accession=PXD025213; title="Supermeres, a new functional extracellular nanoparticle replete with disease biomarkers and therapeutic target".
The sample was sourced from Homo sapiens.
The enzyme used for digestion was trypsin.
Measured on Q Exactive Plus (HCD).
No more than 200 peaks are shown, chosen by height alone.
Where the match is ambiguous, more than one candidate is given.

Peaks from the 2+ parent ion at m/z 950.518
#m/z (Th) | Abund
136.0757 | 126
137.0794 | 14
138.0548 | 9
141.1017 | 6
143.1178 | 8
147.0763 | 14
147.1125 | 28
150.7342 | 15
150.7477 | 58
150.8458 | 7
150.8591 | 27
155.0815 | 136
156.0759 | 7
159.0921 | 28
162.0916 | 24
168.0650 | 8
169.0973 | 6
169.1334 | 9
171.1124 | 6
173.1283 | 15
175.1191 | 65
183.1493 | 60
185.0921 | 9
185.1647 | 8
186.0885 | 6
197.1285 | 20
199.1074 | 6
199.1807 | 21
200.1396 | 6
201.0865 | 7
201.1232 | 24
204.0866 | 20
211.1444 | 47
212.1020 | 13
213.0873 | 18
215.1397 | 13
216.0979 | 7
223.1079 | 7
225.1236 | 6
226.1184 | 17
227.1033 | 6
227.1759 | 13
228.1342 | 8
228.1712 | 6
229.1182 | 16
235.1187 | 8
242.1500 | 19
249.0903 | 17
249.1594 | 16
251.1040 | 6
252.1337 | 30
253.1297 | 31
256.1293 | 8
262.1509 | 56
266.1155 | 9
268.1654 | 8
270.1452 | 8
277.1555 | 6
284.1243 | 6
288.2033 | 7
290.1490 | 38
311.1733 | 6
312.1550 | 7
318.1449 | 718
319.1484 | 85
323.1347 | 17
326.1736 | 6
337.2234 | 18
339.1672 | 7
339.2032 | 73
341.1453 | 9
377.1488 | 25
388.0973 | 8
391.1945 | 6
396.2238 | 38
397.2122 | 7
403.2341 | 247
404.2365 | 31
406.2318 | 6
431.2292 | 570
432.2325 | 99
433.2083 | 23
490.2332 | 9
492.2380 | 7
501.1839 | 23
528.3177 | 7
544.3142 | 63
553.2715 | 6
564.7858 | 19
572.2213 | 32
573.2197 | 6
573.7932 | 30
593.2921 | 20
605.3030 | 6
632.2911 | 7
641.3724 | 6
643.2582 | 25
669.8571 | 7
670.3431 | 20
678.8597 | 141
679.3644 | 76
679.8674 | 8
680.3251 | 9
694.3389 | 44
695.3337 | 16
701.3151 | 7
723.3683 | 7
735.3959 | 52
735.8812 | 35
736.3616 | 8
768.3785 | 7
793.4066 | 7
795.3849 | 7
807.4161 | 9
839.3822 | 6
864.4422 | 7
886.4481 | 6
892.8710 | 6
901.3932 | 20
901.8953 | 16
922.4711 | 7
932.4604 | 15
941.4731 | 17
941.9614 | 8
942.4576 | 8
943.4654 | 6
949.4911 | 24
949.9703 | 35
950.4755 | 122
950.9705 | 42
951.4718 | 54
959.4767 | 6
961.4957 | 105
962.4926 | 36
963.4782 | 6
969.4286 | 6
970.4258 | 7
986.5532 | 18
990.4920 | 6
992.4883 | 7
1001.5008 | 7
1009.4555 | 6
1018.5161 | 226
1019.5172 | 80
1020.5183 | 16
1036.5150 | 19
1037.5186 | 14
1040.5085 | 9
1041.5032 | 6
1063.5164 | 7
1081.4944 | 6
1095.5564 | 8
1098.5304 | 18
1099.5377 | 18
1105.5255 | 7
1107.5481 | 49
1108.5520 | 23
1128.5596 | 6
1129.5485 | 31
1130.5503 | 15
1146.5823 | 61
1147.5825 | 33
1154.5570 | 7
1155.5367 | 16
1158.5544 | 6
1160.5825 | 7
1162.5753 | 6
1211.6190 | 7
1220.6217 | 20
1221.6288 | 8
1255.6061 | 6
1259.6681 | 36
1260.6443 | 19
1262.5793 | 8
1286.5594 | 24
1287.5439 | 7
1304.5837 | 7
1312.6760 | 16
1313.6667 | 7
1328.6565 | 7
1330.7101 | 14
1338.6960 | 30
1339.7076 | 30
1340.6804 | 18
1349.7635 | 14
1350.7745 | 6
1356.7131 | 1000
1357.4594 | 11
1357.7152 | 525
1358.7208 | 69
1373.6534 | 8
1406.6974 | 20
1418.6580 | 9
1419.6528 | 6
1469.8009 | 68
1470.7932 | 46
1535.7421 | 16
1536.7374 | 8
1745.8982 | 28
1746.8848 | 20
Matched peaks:
y13 1356.7131
b3 318.1449
b4 431.2292
y13 M+1 1357.7152
a4 403.2341
y10 1018.5161
y13++ 678.8597
b2 155.0815
immonium Y 136.0757
y9 961.4957
b4 M+1 432.2325
b3 M+1 319.1484
y10 M+1 1019.5172
y13++ M+1 679.3644
internal PLQ 339.2032
y13 M+2 1358.7208
y14 1469.8009
y1 175.1191
b5 544.3142
y11 1146.5823
internal IP-CO 183.1493
y2 262.1509
y14++ 735.3959
internal IP 211.1444
y14 M+1 1470.7932
y6 694.3389
a3 290.1490
internal PLQG 396.2238
y9 M+1 962.4926
y12 1259.6681
y11 M+1 1147.5825
y11-NH3 1129.5485
a4 M+1 404.2365
y13-H2O M+1 1339.7076
y11++ 573.7932
y13-H2O 1338.6960
internal II-CO 199.1807
y5 593.2921
internal LT-H2O 197.1285
y13-NH3++ 670.3431
y11-H2O++ 564.7858
internal LQ 242.1500
y10 M+2 1020.5183
internal YI-CO 249.1594
y11-NH3 M+1 1130.5503
immonium Y M+1 137.0794
internal II 227.1759
internal GPG 212.1020
internal LT 215.1397
y7 807.4161
internal PGL 268.1654
internal GL-CO 143.1178
y13++ M+2 679.8674
y4 492.2380
y13-H2O++ 669.8571
y8 864.4422
y11-H2O 1128.5596
internal QG 186.0885
b6 641.3724
internal YI 277.1555
internal GL 171.1124
y3 391.1945
Candidate sequences:
* [+26.0157]-AGYIIPLQGPGLTTTESR | 90%
Organism: Homo sapiens
Stretches of unproven order: A1-G2